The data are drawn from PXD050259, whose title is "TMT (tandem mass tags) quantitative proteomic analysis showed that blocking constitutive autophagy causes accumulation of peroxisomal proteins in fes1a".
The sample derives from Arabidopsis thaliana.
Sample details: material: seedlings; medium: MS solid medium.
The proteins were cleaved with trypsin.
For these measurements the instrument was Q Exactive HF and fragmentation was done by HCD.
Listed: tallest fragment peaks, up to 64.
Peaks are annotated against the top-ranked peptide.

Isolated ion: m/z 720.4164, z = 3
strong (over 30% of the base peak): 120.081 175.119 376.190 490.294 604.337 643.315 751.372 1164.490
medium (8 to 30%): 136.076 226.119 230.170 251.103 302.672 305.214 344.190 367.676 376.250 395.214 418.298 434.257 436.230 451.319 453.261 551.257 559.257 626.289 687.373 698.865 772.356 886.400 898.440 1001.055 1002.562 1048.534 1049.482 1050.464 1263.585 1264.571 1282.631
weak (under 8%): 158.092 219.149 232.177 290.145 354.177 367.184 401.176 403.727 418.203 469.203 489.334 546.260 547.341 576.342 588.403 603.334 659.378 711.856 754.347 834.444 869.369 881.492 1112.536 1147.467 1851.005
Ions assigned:
451.32  y1
434.26  b1
305.21  tag ion
Proposed peptide: [TMTpro]-EAEEGVEEVK[TMTpro]K[TMTpro] - 60%